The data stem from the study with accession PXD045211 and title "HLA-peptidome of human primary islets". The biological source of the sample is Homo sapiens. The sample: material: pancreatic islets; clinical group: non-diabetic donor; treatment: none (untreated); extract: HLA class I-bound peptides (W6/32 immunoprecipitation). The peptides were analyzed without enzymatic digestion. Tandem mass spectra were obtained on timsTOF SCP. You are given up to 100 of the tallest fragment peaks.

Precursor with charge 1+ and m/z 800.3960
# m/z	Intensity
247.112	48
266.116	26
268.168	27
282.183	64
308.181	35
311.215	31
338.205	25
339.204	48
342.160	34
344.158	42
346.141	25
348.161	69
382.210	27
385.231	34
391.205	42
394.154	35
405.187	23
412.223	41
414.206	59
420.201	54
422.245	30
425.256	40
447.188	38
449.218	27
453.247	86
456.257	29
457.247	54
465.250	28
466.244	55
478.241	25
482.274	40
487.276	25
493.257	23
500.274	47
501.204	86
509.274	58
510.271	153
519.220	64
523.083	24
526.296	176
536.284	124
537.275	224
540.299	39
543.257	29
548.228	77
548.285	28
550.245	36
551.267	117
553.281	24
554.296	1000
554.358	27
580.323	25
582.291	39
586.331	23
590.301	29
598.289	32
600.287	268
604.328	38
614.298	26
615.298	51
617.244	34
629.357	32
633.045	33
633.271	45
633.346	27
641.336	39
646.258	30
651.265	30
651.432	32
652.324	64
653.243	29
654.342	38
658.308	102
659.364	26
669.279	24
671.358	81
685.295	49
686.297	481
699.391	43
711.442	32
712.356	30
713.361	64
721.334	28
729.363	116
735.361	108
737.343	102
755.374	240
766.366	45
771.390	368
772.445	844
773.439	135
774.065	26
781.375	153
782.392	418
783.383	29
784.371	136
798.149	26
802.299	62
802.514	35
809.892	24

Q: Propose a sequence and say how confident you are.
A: APLGNTPM
Assignment confidence: 0.99

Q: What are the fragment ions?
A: y2 (247.112), y3 (348.161), y5 (519.220), y7 (729.363), b3 (282.183), b4 (339.204), b5 (453.247), b6 (554.296), y6-18 (614.298), b6-18 (536.284), a5 (425.256), a6 (526.296), prec-18 (782.392), PLG internal (268.168), PLGN internal (382.210), prec-18 13C (783.383)